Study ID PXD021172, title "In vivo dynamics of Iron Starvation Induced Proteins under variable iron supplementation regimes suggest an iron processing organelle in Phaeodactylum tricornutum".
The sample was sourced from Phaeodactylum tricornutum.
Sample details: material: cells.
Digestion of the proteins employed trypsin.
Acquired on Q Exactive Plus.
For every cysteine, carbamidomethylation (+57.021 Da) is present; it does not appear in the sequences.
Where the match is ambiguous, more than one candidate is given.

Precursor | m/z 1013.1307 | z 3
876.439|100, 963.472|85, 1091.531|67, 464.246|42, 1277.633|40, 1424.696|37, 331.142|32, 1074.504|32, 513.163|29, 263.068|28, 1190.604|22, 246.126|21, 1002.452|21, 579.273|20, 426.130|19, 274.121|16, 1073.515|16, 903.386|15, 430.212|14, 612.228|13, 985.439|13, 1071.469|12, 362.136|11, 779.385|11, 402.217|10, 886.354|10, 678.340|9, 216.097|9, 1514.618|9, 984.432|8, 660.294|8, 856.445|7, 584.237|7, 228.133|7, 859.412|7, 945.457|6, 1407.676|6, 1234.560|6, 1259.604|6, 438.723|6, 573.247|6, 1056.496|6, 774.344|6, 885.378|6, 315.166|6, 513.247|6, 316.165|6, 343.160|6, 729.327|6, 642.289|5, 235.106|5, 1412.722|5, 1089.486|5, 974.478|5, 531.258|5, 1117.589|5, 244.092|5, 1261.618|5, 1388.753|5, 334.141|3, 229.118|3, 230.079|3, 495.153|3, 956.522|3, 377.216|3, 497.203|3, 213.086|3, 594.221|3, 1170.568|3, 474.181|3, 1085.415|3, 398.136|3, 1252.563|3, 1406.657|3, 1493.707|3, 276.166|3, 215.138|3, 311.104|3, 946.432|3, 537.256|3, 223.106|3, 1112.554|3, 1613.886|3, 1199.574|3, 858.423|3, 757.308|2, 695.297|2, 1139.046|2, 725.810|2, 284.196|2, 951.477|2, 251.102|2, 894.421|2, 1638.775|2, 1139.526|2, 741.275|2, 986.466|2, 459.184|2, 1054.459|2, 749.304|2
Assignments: int(QS) at 216.097; int(SY-CO) at 223.106; int(VQ) at 228.133; int(EV) at 229.118; int(FS) at 235.106; int(EN) at 244.092; a2 at 246.126; int(SY) at 251.102; int(M(ox)D) at 263.068; b2 at 274.121; y2 at 276.166; int(YM(ox)) at 311.104; int(SVQ) at 315.166; b3 at 331.142; int(NEV) at 343.160; int(M(ox)DV) at 362.136; y3 at 377.216; int(SYM(ox)) at 398.136; a4 at 402.217; int(YM(ox)D) at 426.130; b4 at 430.212; y8++ at 438.723; y4 at 464.246; int(TENE) at 474.181; int(VSYM(ox)) at 497.203; int(SYM(ox)D) at 513.163; b5-H2O at 513.247; b5 at 531.258; y10-H2O++ at 537.256; y5 at 579.273; b6-H2O at 642.289; b6 at 660.294; y6 at 678.340; b7-NH3 at 757.308; b7 at 774.344; y7 at 779.385; y8-H2O at 858.423; y8-NH3 at 859.412; y8 at 876.439; b8-H2O at 885.378; b8-NH3 at 886.354; b8 at 903.386; y9-H2O at 945.457; y9 at 963.472; b9-H2O at 984.432; b9-NH3 at 985.439; b9 at 1002.452; b10-H2O at 1071.469; y10-H2O at 1073.515; y10-NH3 at 1074.504; b10 at 1089.486; y10 at 1091.531; y11 at 1190.604; b11 at 1252.563; y12 at 1277.633; y13-NH3 at 1407.676; y13 at 1424.696; b13 at 1514.618; y15 at 1638.775
Matches:
* CLGVTENEVSYM(ox)DVFSVQSPTVDSTTR	confident, 99%
Elemental formula: C127H201N33O49S2 | Explained intensity: 85% | Bond coverage: 24 of 26 | Protein match: Iron starvation induced protein (ISIP1, B7GA90)